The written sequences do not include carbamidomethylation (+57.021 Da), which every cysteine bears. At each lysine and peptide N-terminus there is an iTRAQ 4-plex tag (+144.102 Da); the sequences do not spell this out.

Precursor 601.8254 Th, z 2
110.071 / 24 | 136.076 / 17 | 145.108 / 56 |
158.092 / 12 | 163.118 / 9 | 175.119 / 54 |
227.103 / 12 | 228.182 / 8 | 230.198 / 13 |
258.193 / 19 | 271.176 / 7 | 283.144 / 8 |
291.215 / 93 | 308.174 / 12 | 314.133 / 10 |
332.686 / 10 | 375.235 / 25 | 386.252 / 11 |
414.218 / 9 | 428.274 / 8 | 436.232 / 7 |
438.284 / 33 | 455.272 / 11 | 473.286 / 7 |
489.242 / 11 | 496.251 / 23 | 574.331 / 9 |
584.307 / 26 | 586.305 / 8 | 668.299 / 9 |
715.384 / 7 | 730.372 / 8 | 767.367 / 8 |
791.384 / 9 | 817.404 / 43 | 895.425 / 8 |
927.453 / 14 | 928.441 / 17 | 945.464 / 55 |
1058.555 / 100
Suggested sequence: LQSEPESIR, probability 0.99
Modifications: only the fixed ones
Formula: C48[13C]3H87N14[15N]O18
Calculated mass: 1201.6425 Da
Error: -5.2 ppm
Protein: Clathrin light chain A (Clta, O08585)
Protein positions: 102-110
Residues whose order the peaks leave open: E4-E6, S7-I8
Assigned peaks:
110.071 / 24 "?" | 136.076 / 17 "?" | 145.108 / 56 "intact tag" |
158.092 / 12 "y1-NH3" | 163.118 / 9 "?" | 175.119 / 54 "y1" |
227.103 / 12 "?" | 228.182 / 8 "?" | 230.198 / 13 "a1" |
258.193 / 19 "b1" | 271.176 / 7 "y2-NH3" | 283.144 / 8 "?" |
291.215 / 93 "?" | 308.174 / 12 "?" | 314.133 / 10 "internal-SEP" |
332.686 / 10 "?" | 375.235 / 25 "y3" | 386.252 / 11 "b2" |
414.218 / 9 "?" | 428.274 / 8 "?" | 436.232 / 7 "?" |
438.284 / 33 "?" | 455.272 / 11 "b3-H2O" | 473.286 / 7 "b3" |
489.242 / 11 "?" | 496.251 / 23 "?" | 574.331 / 9 "?" |
584.307 / 26 "?" | 586.305 / 8 "?" | 668.299 / 9 "?" |
715.384 / 7 "?" | 730.372 / 8 "y6" | 767.367 / 8 "?" |
791.384 / 9 "?" | 817.404 / 43 "y7" | 895.425 / 8 "?" |
927.453 / 14 "y8-H2O" | 928.441 / 17 "y8-NH3" | 945.464 / 55 "y8" |
1058.555 / 100 "?"

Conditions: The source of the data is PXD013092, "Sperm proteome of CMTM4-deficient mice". The analysed material came from Mus musculus. Experimental condition: material: sperm; itraq mix: Cmtm4 knockout and wild type. The enzyme used for digestion was trypsin. The data come from Q Exactive.